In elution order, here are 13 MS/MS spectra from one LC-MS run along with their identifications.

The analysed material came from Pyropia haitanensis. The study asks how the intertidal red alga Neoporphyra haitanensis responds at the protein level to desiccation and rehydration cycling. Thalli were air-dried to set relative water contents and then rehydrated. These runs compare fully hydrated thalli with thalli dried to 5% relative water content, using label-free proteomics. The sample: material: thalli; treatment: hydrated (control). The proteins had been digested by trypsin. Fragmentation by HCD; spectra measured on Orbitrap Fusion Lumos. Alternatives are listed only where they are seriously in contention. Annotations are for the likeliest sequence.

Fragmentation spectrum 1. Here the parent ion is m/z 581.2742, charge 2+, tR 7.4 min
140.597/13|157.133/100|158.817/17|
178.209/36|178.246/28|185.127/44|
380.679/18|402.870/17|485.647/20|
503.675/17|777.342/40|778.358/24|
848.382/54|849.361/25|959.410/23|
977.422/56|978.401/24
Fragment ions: y(7) (777.34), y(8) (848.38), y(9) (977.42), b(2) (185.13), y(9)-H2O (959.41), a(2) (157.13)
Proposed peptides:
* ALEASNGNEEK (confidence 0.90)

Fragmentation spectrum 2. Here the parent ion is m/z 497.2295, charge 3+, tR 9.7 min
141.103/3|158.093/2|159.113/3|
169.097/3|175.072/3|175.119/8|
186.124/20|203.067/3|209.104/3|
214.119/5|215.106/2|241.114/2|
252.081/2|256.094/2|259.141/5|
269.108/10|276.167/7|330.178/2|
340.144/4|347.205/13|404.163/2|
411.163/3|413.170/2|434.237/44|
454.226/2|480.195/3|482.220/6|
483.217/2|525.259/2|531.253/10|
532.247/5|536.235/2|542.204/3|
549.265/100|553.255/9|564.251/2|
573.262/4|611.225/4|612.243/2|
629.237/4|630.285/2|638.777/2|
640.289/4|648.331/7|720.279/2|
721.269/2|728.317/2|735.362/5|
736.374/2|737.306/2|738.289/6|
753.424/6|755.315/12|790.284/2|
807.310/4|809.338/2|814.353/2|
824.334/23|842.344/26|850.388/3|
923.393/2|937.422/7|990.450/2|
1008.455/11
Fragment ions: y(1) (175.12), y(2) (276.17), y(3) (347.21), y(4) (434.24), y(5) (549.27), y(6) (648.33), y(7) (735.36), y(8) (850.39), y(9) (937.42), y(10) (1008.46), y(11)++ (573.26), y(12)++ (638.78), b(2) (214.12), b(4) (482.22), b(5) (553.26), b(6) (640.29), b(7) (755.32), b(8) (842.34), y(1)-NH3 (158.09), y(2)-NH3 (259.14), y(3)-NH3 (330.18), y(5)-H2O (531.25), y(10)-H2O (990.45), y(11)-H2O++ (564.25), b(5)-NH3 (536.24), b(7)-H2O (737.31), b(7)-NH3 (738.29), b(8)-H2O (824.33), b(8)-NH3++ (413.17), b(9)-H2O (923.39), a(2) (186.12), a(4) (454.23), a(5) (525.26), a(8) (814.35), int(SD-CO) (175.07), int(SD) (203.07), int(HA) (209.10), int(MH-CO) (241.11), int(MH) (269.11), int(MHA) (340.14), int(HASD) (411.16)
Proposed peptides:
* NVMHASDSVDSATR (confidence 0.99)

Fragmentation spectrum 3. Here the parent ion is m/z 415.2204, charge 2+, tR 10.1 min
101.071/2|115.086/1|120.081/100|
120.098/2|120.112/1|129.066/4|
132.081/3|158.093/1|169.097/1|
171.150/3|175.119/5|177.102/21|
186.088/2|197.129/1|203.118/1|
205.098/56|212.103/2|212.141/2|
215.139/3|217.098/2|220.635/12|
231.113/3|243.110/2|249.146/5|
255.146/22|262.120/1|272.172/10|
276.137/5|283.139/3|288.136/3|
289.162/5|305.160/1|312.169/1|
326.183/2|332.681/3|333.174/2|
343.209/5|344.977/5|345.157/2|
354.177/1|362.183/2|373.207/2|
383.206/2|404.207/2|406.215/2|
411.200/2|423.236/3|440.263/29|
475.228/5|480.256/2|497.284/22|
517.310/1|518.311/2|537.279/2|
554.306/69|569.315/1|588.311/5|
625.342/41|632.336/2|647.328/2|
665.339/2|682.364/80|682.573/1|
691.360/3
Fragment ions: y(1) (175.12), y(2) (272.17), y(3) (343.21), y(4) (440.26), y(4)++ (220.64), y(5) (497.28), y(5)++ (249.15), y(6) (554.31), y(7) (625.34), y(8) (682.36), b(2) (205.10), b(3) (276.14), y(1)-NH3 (158.09), y(2)-NH3 (255.15), y(3)-NH3 (326.18), y(4)-NH3 (423.24), y(5)-NH3 (480.26), y(6)-NH3 (537.28), y(8)-NH3 (665.34), y(8)-NH3++ (333.17), a(2) (177.10), p-H2O++ (406.22), int(GA-CO) (101.07), int(GA) (129.07), int(PA) (169.10), int(GAG) (186.09), int(GGP) (212.10), int(GAGG) (243.11), int(AGGP) (283.14), immonium F (120.08)
Proposed peptides:
* FGAGGPAPR (confidence 0.99)

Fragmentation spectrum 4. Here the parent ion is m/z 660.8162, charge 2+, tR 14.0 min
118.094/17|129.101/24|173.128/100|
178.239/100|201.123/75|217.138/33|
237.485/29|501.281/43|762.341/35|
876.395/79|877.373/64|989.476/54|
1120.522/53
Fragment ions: y(7) (762.34), y(8) (876.40), y(9) (989.48), y(10) (1120.52), b(2) (201.12), a(2) (173.13)
Proposed peptides:
* TVMINNTDAEGR (confidence 0.90)

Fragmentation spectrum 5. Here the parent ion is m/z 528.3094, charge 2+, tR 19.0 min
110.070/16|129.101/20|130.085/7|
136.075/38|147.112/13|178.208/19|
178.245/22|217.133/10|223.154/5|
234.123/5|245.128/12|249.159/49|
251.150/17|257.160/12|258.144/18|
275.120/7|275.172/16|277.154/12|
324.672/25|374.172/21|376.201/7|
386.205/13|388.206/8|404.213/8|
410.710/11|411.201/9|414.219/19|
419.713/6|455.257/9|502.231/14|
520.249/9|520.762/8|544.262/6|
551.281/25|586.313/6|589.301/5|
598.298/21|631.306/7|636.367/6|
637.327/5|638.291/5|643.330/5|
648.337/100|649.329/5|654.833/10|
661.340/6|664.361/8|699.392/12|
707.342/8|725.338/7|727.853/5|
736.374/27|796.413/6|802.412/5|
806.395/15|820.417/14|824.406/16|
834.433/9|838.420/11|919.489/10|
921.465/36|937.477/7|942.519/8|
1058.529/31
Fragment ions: y(1) (147.11), y(5) (586.31), y(6) (699.39), y(8) (942.52), b(7) (796.41), b(8)++ (455.26), y(1)-H2O (129.10), y(1)-NH3 (130.09)
Proposed peptides:
* IDKLDNPLK (confidence 0.90)

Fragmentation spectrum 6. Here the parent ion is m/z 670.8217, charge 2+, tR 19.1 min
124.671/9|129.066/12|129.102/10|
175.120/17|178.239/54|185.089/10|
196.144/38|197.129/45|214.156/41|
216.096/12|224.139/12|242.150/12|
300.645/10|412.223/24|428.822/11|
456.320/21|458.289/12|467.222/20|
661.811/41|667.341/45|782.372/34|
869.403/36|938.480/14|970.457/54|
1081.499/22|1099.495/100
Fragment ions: y(1) (175.12), y(3) (467.22), y(5) (667.34), y(6) (782.37), y(7) (869.40), y(8) (970.46), y(9) (1099.50), b(2) (242.15), y(9)-H2O (1081.50), b(2)-H2O (224.14), a(2) (214.16), p-H2O++ (661.81)
Proposed peptides:
* QIETSDSLYER (confidence 0.99)

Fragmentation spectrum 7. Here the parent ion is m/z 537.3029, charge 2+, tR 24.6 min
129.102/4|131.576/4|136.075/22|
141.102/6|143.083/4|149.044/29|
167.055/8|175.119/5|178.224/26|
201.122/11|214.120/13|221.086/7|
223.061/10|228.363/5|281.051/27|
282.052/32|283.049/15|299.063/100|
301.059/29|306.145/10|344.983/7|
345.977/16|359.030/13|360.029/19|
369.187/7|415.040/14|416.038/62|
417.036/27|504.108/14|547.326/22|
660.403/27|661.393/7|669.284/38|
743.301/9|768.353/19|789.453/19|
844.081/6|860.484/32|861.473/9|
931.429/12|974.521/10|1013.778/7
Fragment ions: y(1) (175.12), y(5) (547.33), y(6) (660.40), y(7) (789.45), y(8) (860.48), y(9) (974.52), b(2) (214.12)
Proposed peptides:
* VNAELTASLR (confidence 0.99)

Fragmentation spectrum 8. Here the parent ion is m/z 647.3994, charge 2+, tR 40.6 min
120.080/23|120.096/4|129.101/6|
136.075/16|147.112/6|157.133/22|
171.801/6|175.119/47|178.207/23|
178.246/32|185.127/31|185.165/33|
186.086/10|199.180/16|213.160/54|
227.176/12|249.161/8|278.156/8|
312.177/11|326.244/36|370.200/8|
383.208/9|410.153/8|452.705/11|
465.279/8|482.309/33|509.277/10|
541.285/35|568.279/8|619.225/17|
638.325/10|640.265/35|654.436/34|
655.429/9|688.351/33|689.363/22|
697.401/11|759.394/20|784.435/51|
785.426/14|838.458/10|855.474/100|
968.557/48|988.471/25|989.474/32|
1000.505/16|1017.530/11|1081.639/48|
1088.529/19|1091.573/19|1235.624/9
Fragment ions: y(1) (175.12), y(4) (482.31), y(6) (697.40), y(7) (784.44), y(8) (855.47), y(9) (968.56), y(10) (1081.64), b(2) (213.16), b(3) (326.24), y(4)-NH3 (465.28), a(2) (185.17), int(IA-CO) (157.13), int(IA) (185.13), int(LI-CO) (199.18), int(LI) (227.18)
Proposed peptides:
* LVLIASNTPPLR (confidence 0.99)

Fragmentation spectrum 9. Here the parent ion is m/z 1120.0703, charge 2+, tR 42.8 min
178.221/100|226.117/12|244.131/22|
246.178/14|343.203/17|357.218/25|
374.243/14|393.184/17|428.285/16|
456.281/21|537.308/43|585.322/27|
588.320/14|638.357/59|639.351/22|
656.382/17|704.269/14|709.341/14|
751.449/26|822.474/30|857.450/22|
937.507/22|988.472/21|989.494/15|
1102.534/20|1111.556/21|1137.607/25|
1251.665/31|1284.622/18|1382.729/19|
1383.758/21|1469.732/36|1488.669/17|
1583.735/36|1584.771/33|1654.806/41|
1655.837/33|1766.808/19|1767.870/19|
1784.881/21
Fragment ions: y(2) (246.18), y(3) (374.24), y(4) (537.31), y(5) (638.36), y(6) (751.45), y(7) (822.47), y(8) (937.51), y(10) (1137.61), y(11) (1251.67), y(12) (1382.73), y(13) (1469.73), y(15) (1654.81), b(2) (244.13), b(3) (343.20), b(4) (456.28), b(5) (585.32), b(8) (857.45), b(9) (988.47), b(10) (1102.53), b(13)++ (709.34), y(3)-NH3 (357.22), y(16)-NH3 (1766.81), y(18)-H2O++ (989.49), b(2)-H2O (226.12), b(6)-NH3 (639.35), b(12)-H2O (1284.62), b(15)-NH3 (1584.77), p-NH3++ (1111.56)
Proposed peptides:
* KDVLEANSMNSIDAITYQVK (confidence 0.99)

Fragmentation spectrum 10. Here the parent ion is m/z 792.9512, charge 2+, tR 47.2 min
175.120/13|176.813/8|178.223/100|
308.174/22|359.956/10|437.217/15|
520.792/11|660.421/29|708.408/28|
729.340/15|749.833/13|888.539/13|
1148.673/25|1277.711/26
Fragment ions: y(5) (660.42), y(7) (888.54), y(9) (1148.67), y(10) (1277.71), b(3) (308.17), b(4) (437.22)
Proposed peptides:
* VAHEFILDLRPFK (confidence 0.90)

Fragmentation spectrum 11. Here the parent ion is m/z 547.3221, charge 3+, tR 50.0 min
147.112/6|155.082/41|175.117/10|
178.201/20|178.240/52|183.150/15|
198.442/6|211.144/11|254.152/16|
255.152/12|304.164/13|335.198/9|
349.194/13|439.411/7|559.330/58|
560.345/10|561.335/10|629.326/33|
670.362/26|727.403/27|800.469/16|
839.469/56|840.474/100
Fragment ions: y(1) (147.11), y(3) (349.19), y(5) (559.33), y(7) (800.47), b(6) (727.40), b(7) (840.47), y(6)-NH3 (670.36), int(PI-CO) (183.15), int(PI) (211.14)
Proposed peptides:
* LKDLQEIIQPIMAK (confidence 0.90)

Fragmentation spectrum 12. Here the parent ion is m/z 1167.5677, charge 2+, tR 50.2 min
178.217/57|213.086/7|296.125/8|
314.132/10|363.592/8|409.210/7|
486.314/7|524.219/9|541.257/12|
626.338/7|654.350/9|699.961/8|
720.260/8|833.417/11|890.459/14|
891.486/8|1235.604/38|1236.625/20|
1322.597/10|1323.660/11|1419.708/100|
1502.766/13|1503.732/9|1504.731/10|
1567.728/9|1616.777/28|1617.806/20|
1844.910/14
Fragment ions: y(8) (833.42), y(9) (890.46), y(12) (1235.60), y(14) (1419.71), b(2) (213.09), b(3) (314.13), b(5) (541.26), b(6) (654.35), y(16)-CH4SO (1616.78), b(3)-H2O (296.13), b(4)-H2O (409.21)
Proposed peptides:
* PDTINLNM[Oxidation]PSPTFGGSTGGWLR (confidence 0.90)

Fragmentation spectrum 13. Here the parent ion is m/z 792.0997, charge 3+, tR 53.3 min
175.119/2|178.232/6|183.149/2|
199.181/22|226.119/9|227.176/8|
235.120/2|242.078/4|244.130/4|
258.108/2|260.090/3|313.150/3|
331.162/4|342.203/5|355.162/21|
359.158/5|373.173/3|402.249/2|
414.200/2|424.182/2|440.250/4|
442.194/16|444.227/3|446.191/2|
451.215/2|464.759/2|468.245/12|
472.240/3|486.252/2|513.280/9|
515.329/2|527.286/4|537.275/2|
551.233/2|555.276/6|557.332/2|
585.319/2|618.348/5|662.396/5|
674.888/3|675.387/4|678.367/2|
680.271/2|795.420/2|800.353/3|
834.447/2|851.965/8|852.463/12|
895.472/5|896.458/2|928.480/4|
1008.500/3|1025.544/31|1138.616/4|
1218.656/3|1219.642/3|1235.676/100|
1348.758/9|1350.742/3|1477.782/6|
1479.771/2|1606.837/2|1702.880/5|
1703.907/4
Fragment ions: y(1) (175.12), y(3) (402.25), y(4) (515.33), y(5) (662.40), y(7)++ (464.76), y(8) (1025.54), y(8)++ (513.28), y(9) (1138.62), y(10) (1235.68), y(10)++ (618.35), y(11) (1348.76), y(11)++ (674.89), y(14)++ (851.97), y(15)++ (895.47), y(18)+++ (678.37), b(2) (227.18), b(3) (342.20), b(5) (486.25), b(6) (585.32), b(5)-H2O (468.25), b(10)-H2O (1008.50), b(12)-H2O (1218.66), b(12)-NH3 (1219.64), a(2) (199.18), int(PQ) (226.12), int(PH) (235.12), int(SGV) (244.13), int(QE) (258.11), int(SPQ) (313.15), int(SGVS) (331.16), int(PQE) (355.16), int(DSGV) (359.16), int(LDSG) (373.17), int(SPQE) (442.19), y(11)++ 13C (675.39), y(14)++ 13C (852.46)
Proposed peptides:
* LLDSGVSPQEIPLPHEFLINR (confidence 0.99)